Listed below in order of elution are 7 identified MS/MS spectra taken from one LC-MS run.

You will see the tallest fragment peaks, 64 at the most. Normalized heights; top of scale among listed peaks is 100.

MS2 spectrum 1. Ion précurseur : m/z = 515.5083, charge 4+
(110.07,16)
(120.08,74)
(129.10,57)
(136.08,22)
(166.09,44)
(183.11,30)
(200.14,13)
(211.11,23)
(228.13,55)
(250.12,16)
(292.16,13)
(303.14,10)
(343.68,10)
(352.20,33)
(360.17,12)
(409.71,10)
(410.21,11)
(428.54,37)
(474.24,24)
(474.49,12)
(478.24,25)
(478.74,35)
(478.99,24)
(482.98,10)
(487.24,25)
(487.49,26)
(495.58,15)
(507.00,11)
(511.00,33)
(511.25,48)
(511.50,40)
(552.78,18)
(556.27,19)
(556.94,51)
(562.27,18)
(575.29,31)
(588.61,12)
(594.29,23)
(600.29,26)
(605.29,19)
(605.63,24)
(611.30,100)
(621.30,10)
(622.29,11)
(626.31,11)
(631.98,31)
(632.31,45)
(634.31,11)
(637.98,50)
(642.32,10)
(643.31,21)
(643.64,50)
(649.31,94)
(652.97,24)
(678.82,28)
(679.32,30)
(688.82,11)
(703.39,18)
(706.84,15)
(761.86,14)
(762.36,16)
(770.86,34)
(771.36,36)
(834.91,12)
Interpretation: LNYKQEGRDHDKSKGHF 99%
Mods: none; Matched intensity: 70%; Backbone bonds with an ion: 13 of 16; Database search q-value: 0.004; Protein: Semenogelin-2 (SEMG2, Q02383); Taxon: Homo sapiens; Residues the ladder does not order: G7-D9, S13-K14
Ions assigned:
(110.07,16) (imm H)
(120.08,74) (imm F)
(129.10,57) (unassigned)
(136.08,22) (imm Y)
(166.09,44) (y1)
(183.11,30) (unassigned)
(200.14,13) (a2)
(211.11,23) (b2-NH3)
(228.13,55) (b2)
(250.12,16) (unassigned)
(292.16,13) (YK internal)
(303.14,10) (y2)
(343.68,10) (y6-NH3^2)
(352.20,33) (y6^2)
(360.17,12) (y3)
(409.71,10) (y7^2)
(410.21,11) (SKGH internal)
(428.54,37) (y11^3)
(474.24,24) (unassigned)
(474.49,12) (unassigned)
(478.24,25) (y8^2)
(478.74,35) (unassigned)
(478.99,24) (unassigned)
(482.98,10) (unassigned)
(487.24,25) (y16^4)
(487.49,26) (y16^4 iso1)
(495.58,15) (b12^3)
(507.00,11) (unassigned)
(511.00,33) (p-H2O^4)
(511.25,48) (p-NH3^4)
(511.50,40) (p-NH3^4 iso1)
(552.78,18) (b9^2)
(556.27,19) (unassigned)
(556.94,51) (y14^3)
(562.27,18) (unassigned)
(575.29,31) (y5)
(588.61,12) (unassigned)
(594.29,23) (unassigned)
(600.29,26) (unassigned)
(605.29,19) (y10-NH3^2)
(605.63,24) (unassigned)
(611.30,100) (y15^3)
(621.30,10) (b10^2)
(622.29,11) (unassigned)
(626.31,11) (unassigned)
(631.98,31) (b16^3)
(632.31,45) (b16^3 iso1)
(634.31,11) (unassigned)
(637.98,50) (unassigned)
(642.32,10) (y11^2)
(643.31,21) (unassigned)
(643.64,50) (unassigned)
(649.31,94) (y16^3)
(652.97,24) (unassigned)
(678.82,28) (b11^2)
(679.32,30) (b11^2 iso1)
(688.82,11) (unassigned)
(703.39,18) (y6)
(706.84,15) (y12^2)
(761.86,14) (y13-H2O^2)
(762.36,16) (y13-NH3^2)
(770.86,34) (y13^2)
(771.36,36) (y13^2 iso1)
(834.91,12) (y14^2)

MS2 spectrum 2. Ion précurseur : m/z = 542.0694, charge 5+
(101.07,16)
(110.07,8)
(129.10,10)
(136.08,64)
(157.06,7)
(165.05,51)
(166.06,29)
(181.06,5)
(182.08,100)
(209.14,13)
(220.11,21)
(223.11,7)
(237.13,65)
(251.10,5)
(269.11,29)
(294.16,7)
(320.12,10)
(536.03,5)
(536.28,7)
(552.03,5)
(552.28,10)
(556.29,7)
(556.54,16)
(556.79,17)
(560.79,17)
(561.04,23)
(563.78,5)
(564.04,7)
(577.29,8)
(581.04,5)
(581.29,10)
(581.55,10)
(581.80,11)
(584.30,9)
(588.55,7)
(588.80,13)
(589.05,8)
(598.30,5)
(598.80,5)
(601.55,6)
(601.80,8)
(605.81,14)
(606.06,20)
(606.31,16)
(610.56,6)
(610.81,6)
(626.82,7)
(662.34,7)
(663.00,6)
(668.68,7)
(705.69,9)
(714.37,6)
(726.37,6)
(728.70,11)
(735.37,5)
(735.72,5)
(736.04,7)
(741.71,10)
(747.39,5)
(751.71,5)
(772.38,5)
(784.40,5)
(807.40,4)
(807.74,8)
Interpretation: VHGLSKEQASASGAQKGRTQGGSQSSY 90%
Mods: none; Matched intensity: 40%; Backbone bonds with an ion: 9 of 26; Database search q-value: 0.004; Protein: Semenogelin-2 (SEMG2, Q02383); Taxon: Homo sapiens; Residues the ladder does not order: V1-H2, L4-G13, K16-S23
Ions assigned:
(101.07,16) (imm Q)
(110.07,8) (imm H)
(129.10,10) (unassigned)
(136.08,64) (imm Y)
(157.06,7) (unassigned)
(165.05,51) (unassigned)
(166.06,29) (unassigned)
(181.06,5) (unassigned)
(182.08,100) (y1)
(209.14,13) (a2)
(220.11,21) (unassigned)
(223.11,7) (unassigned)
(237.13,65) (b2)
(251.10,5) (y2-H2O)
(269.11,29) (y2)
(294.16,7) (b3)
(320.12,10) (unassigned)
(536.03,5) (unassigned)
(536.28,7) (unassigned)
(552.03,5) (unassigned)
(552.28,10) (unassigned)
(556.29,7) (unassigned)
(556.54,16) (unassigned)
(556.79,17) (unassigned)
(560.79,17) (unassigned)
(561.04,23) (unassigned)
(563.78,5) (unassigned)
(564.04,7) (unassigned)
(577.29,8) (unassigned)
(581.04,5) (unassigned)
(581.29,10) (unassigned)
(581.55,10) (unassigned)
(581.80,11) (unassigned)
(584.30,9) (unassigned)
(588.55,7) (unassigned)
(588.80,13) (unassigned)
(589.05,8) (unassigned)
(598.30,5) (unassigned)
(598.80,5) (unassigned)
(601.55,6) (unassigned)
(601.80,8) (unassigned)
(605.81,14) (unassigned)
(606.06,20) (unassigned)
(606.31,16) (unassigned)
(610.56,6) (unassigned)
(610.81,6) (unassigned)
(626.82,7) (b13^2)
(662.34,7) (b14^2)
(663.00,6) (unassigned)
(668.68,7) (unassigned)
(705.69,9) (unassigned)
(714.37,6) (unassigned)
(726.37,6) (b15^2)
(728.70,11) (unassigned)
(735.37,5) (unassigned)
(735.72,5) (unassigned)
(736.04,7) (unassigned)
(741.71,10) (b23^3)
(747.39,5) (unassigned)
(751.71,5) (unassigned)
(772.38,5) (unassigned)
(784.40,5) (b24^3)
(807.40,4) (unassigned)
(807.74,8) (unassigned)

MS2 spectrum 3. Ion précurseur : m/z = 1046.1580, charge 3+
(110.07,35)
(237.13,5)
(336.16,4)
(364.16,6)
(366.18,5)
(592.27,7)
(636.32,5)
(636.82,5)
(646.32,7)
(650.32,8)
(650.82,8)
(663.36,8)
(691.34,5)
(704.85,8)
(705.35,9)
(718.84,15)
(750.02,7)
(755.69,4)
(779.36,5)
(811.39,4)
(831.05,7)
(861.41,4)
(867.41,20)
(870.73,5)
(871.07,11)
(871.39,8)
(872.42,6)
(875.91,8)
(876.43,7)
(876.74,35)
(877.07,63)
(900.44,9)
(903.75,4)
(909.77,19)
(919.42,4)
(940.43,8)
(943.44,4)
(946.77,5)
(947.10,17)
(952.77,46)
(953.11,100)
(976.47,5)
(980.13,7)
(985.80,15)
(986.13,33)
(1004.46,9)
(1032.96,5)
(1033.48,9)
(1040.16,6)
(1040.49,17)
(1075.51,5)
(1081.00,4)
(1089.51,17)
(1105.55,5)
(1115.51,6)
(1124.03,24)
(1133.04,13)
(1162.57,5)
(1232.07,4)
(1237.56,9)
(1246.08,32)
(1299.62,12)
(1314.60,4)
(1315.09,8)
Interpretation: RQQLHGQEQGHHGQEEQGLSPEHVEVY 99%
Mods: none; Matched intensity: 38%; Backbone bonds with an ion: 14 of 26; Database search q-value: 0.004; Protein: Protamine-2 (PRM2, P04554); Taxon: Homo sapiens; Residues the ladder does not order: R1-H5, G6-Q9, G13-Q14, P21-E22, V24-Y27
Ions assigned:
(110.07,35) (imm H)
(237.13,5) (unassigned)
(336.16,4) (unassigned)
(364.16,6) (PEH internal)
(366.18,5) (EHV internal)
(592.27,7) (PEHVE internal)
(636.32,5) (unassigned)
(636.82,5) (unassigned)
(646.32,7) (y5)
(650.32,8) (b11^2)
(650.82,8) (b11^2 iso1)
(663.36,8) (b5)
(691.34,5) (PEHVEV internal)
(704.85,8) (unassigned)
(705.35,9) (unassigned)
(718.84,15) (b12^2)
(750.02,7) (unassigned)
(755.69,4) (unassigned)
(779.36,5) (unassigned)
(811.39,4) (b14^2)
(831.05,7) (unassigned)
(861.41,4) (unassigned)
(867.41,20) (unassigned)
(870.73,5) (unassigned)
(871.07,11) (unassigned)
(871.39,8) (unassigned)
(872.42,6) (y7)
(875.91,8) (b15^2)
(876.43,7) (unassigned)
(876.74,35) (unassigned)
(877.07,63) (unassigned)
(900.44,9) (unassigned)
(903.75,4) (unassigned)
(909.77,19) (unassigned)
(919.42,4) (y16^2)
(940.43,8) (b16^2)
(943.44,4) (unassigned)
(946.77,5) (unassigned)
(947.10,17) (unassigned)
(952.77,46) (unassigned)
(953.11,100) (unassigned)
(976.47,5) (unassigned)
(980.13,7) (unassigned)
(985.80,15) (unassigned)
(986.13,33) (unassigned)
(1004.46,9) (b17^2)
(1032.96,5) (b18^2)
(1033.48,9) (unassigned)
(1040.16,6) (p-H2O^3)
(1040.49,17) (p-NH3^3)
(1075.51,5) (unassigned)
(1081.00,4) (b19-NH3^2)
(1089.51,17) (b19^2)
(1105.55,5) (b9)
(1115.51,6) (unassigned)
(1124.03,24) (b20-H2O^2)
(1133.04,13) (b20^2)
(1162.57,5) (b10)
(1232.07,4) (unassigned)
(1237.56,9) (y22^2)
(1246.08,32) (b22^2)
(1299.62,12) (b11)
(1314.60,4) (b23^2)
(1315.09,8) (b23^2 iso1)

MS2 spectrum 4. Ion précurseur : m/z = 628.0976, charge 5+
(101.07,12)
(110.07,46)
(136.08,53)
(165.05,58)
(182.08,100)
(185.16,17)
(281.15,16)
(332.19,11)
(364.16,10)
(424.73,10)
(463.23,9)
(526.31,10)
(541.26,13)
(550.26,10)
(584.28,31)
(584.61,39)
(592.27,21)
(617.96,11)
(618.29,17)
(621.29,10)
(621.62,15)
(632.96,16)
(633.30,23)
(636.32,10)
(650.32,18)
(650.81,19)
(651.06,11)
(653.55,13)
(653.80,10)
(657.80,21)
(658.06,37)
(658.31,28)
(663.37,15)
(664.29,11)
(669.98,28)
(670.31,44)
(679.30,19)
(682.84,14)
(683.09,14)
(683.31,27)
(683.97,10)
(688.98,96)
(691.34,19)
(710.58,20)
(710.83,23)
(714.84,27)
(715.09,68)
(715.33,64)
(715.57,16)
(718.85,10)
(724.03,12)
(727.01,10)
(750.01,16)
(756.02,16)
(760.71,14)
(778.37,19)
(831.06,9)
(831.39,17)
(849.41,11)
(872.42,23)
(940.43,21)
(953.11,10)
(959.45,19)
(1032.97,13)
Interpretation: RQQLHGQEQGHHGQEEQGLSPEHVEVY 99%
Mods: none; Matched intensity: 49%; Backbone bonds with an ion: 15 of 26; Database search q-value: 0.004; Protein: Protamine-2 (PRM2, P04554); Taxon: Homo sapiens; Residues the ladder does not order: R1-L4, G6-Q7, E8-H11, G13-Q14, P21-E22, H23-E25
Ions assigned:
(101.07,12) (imm Q)
(110.07,46) (imm H)
(136.08,53) (imm Y)
(165.05,58) (unassigned)
(182.08,100) (y1)
(185.16,17) (unassigned)
(281.15,16) (y2)
(332.19,11) (b5^2)
(364.16,10) (PEH internal)
(424.73,10) (b7^2)
(463.23,9) (PEHV internal)
(526.31,10) (b4)
(541.26,13) (b14^3)
(550.26,10) (unassigned)
(584.28,31) (b15^3)
(584.61,39) (b15^3 iso1)
(592.27,21) (PEHVE internal)
(617.96,11) (unassigned)
(618.29,17) (unassigned)
(621.29,10) (unassigned)
(621.62,15) (unassigned)
(632.96,16) (unassigned)
(633.30,23) (unassigned)
(636.32,10) (unassigned)
(650.32,18) (b11^2)
(650.81,19) (unassigned)
(651.06,11) (unassigned)
(653.55,13) (unassigned)
(653.80,10) (unassigned)
(657.80,21) (unassigned)
(658.06,37) (unassigned)
(658.31,28) (unassigned)
(663.37,15) (b5)
(664.29,11) (unassigned)
(669.98,28) (b17^3)
(670.31,44) (b17^3 iso1)
(679.30,19) (unassigned)
(682.84,14) (unassigned)
(683.09,14) (unassigned)
(683.31,27) (unassigned)
(683.97,10) (unassigned)
(688.98,96) (b18^3)
(691.34,19) (PEHVEV internal)
(710.58,20) (unassigned)
(710.83,23) (unassigned)
(714.84,27) (unassigned)
(715.09,68) (unassigned)
(715.33,64) (unassigned)
(715.57,16) (unassigned)
(718.85,10) (b12^2)
(724.03,12) (unassigned)
(727.01,10) (unassigned)
(750.01,16) (unassigned)
(756.02,16) (unassigned)
(760.71,14) (unassigned)
(778.37,19) (unassigned)
(831.06,9) (b22^3)
(831.39,17) (b22^3 iso1)
(849.41,11) (unassigned)
(872.42,23) (y7)
(940.43,21) (b16^2)
(953.11,10) (unassigned)
(959.45,19) (y8)
(1032.97,13) (b18^2)

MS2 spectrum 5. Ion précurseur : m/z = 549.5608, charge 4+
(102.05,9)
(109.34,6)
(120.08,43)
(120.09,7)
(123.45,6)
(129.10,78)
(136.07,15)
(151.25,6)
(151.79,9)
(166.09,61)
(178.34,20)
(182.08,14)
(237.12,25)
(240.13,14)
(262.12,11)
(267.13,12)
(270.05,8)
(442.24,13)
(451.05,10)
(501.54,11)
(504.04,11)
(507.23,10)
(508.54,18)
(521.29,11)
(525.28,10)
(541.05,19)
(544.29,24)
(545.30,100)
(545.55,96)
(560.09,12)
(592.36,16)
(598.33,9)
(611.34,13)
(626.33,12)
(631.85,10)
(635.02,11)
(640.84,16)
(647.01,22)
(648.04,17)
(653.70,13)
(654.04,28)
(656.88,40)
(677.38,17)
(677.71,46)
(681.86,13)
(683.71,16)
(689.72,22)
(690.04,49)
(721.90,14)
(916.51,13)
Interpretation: KKEKARVITEEEKNFKAF 90%
Mods: none; Matched intensity: 59%; Backbone bonds with an ion: 7 of 17; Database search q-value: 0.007; Protein: Large ribosomal subunit protein eL13 (RPL13, P26373); Taxon: Homo sapiens; Residues the ladder does not order: E3-E10, E12-K13, N14-K16
Ions assigned:
(102.05,9) (imm E)
(109.34,6) (unassigned)
(120.08,43) (imm F)
(120.09,7) (unassigned)
(123.45,6) (unassigned)
(129.10,78) (b2^2)
(136.07,15) (unassigned)
(151.25,6) (unassigned)
(151.79,9) (unassigned)
(166.09,61) (y1)
(178.34,20) (unassigned)
(182.08,14) (unassigned)
(237.12,25) (y2)
(240.13,14) (unassigned)
(262.12,11) (unassigned)
(267.13,12) (unassigned)
(270.05,8) (unassigned)
(442.24,13) (y7^2)
(451.05,10) (unassigned)
(501.54,11) (unassigned)
(504.04,11) (unassigned)
(507.23,10) (unassigned)
(508.54,18) (unassigned)
(521.29,11) (unassigned)
(525.28,10) (unassigned)
(541.05,19) (unassigned)
(544.29,24) (unassigned)
(545.30,100) (p-NH3^4)
(545.55,96) (p-NH3^4 iso1)
(560.09,12) (unassigned)
(592.36,16) (b10^2)
(598.33,9) (unassigned)
(611.34,13) (unassigned)
(626.33,12) (y5)
(631.85,10) (unassigned)
(635.02,11) (unassigned)
(640.84,16) (unassigned)
(647.01,22) (y16^3)
(648.04,17) (unassigned)
(653.70,13) (b16^3)
(654.04,28) (b16^3 iso1)
(656.88,40) (b11^2)
(677.38,17) (b17^3)
(677.71,46) (unassigned)
(681.86,13) (unassigned)
(683.71,16) (unassigned)
(689.72,22) (y17^3)
(690.04,49) (y17^3 iso1)
(721.90,14) (unassigned)
(916.51,13) (unassigned)

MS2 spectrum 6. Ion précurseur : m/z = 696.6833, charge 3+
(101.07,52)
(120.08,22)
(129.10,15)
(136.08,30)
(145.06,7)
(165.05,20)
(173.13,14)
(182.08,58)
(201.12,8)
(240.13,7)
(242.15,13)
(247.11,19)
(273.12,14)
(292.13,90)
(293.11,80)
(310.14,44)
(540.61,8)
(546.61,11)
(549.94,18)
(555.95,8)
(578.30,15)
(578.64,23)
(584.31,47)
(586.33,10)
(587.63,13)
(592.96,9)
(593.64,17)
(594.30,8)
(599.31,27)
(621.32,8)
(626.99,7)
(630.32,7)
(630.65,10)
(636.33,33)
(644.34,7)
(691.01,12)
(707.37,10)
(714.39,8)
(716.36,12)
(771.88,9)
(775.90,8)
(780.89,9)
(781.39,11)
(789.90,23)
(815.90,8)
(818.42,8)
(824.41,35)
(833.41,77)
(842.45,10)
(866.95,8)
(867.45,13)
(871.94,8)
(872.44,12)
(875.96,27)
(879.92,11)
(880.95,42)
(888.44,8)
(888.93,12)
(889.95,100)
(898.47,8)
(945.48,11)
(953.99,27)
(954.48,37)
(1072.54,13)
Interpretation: SGQKGKQQTESKGSFSIQY 99%
Mods: none; Matched intensity: 65%; Backbone bonds with an ion: 12 of 18; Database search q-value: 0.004; Protein: Semenogelin-1 (SEMG1, P04279); Taxon: Homo sapiens; Residues the ladder does not order: S1-G2, K4-K6, T9-E10, S11-K12, G13-S14
Ions assigned:
(101.07,52) (imm Q)
(120.08,22) (imm F)
(129.10,15) (unassigned)
(136.08,30) (imm Y)
(145.06,7) (b2)
(165.05,20) (unassigned)
(173.13,14) (SI-CO internal)
(182.08,58) (y1)
(201.12,8) (SI internal)
(240.13,7) (unassigned)
(242.15,13) (IQ internal)
(247.11,19) (unassigned)
(273.12,14) (b3)
(292.13,90) (y2-H2O)
(293.11,80) (y2-NH3)
(310.14,44) (y2)
(540.61,8) (unassigned)
(546.61,11) (unassigned)
(549.94,18) (unassigned)
(555.95,8) (unassigned)
(578.30,15) (unassigned)
(578.64,23) (unassigned)
(584.31,47) (unassigned)
(586.33,10) (b6)
(587.63,13) (unassigned)
(592.96,9) (unassigned)
(593.64,17) (unassigned)
(594.30,8) (unassigned)
(599.31,27) (unassigned)
(621.32,8) (unassigned)
(626.99,7) (unassigned)
(630.32,7) (unassigned)
(630.65,10) (unassigned)
(636.33,33) (unassigned)
(644.34,7) (b12^2)
(691.01,12) (p-NH3^3)
(707.37,10) (unassigned)
(714.39,8) (b7)
(716.36,12) (b14^2)
(771.88,9) (unassigned)
(775.90,8) (unassigned)
(780.89,9) (b15-H2O^2)
(781.39,11) (b15-H2O^2 iso1)
(789.90,23) (b15^2)
(815.90,8) (unassigned)
(818.42,8) (unassigned)
(824.41,35) (b16-H2O^2)
(833.41,77) (b16^2)
(842.45,10) (b8)
(866.95,8) (unassigned)
(867.45,13) (unassigned)
(871.94,8) (unassigned)
(872.44,12) (unassigned)
(875.96,27) (unassigned)
(879.92,11) (unassigned)
(880.95,42) (b17-H2O^2)
(888.44,8) (unassigned)
(888.93,12) (unassigned)
(889.95,100) (b17^2)
(898.47,8) (unassigned)
(945.48,11) (b18-NH3^2)
(953.99,27) (b18^2)
(954.48,37) (b18^2 iso1)
(1072.54,13) (b10)

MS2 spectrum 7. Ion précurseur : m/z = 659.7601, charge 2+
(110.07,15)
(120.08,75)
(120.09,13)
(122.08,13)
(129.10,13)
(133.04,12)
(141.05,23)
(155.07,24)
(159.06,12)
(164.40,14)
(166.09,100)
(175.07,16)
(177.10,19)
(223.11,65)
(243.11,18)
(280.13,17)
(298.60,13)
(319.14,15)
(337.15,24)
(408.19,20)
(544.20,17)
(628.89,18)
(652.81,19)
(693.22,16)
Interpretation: SSC(+57.02)GGGGGSFGAGGGF 90%
Mods: carbamidomethylation on C3; Matched intensity: 56%; Backbone bonds with an ion: 6 of 15; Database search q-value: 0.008; Protein: Keratin, type II cytoskeletal 1 (KRT1, P04264); Taxon: Homo sapiens; Residues the ladder does not order: C3-G11
Ions assigned:
(110.07,15) (unassigned)
(120.08,75) (imm F)
(120.09,13) (unassigned)
(122.08,13) (unassigned)
(129.10,13) (unassigned)
(133.04,12) (unassigned)
(141.05,23) (unassigned)
(155.07,24) (unassigned)
(159.06,12) (unassigned)
(164.40,14) (unassigned)
(166.09,100) (y1)
(175.07,16) (b2)
(177.10,19) (unassigned)
(223.11,65) (y2)
(243.11,18) (unassigned)
(280.13,17) (y3)
(298.60,13) (unassigned)
(319.14,15) (y4-H2O)
(337.15,24) (y4)
(408.19,20) (y5)
(544.20,17) (unassigned)
(628.89,18) (unassigned)
(652.81,19) (unassigned)
(693.22,16) (unassigned)

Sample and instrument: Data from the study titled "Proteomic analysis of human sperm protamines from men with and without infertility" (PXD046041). The analysed material came from Homo sapiens. Sample details: material: sperm; extract: acid-extracted protamines, gel bands of protamine 1 and 2. The peptides result from digestion with chymotrypsin. Mass spectrometer: Orbitrap Fusion Lumos.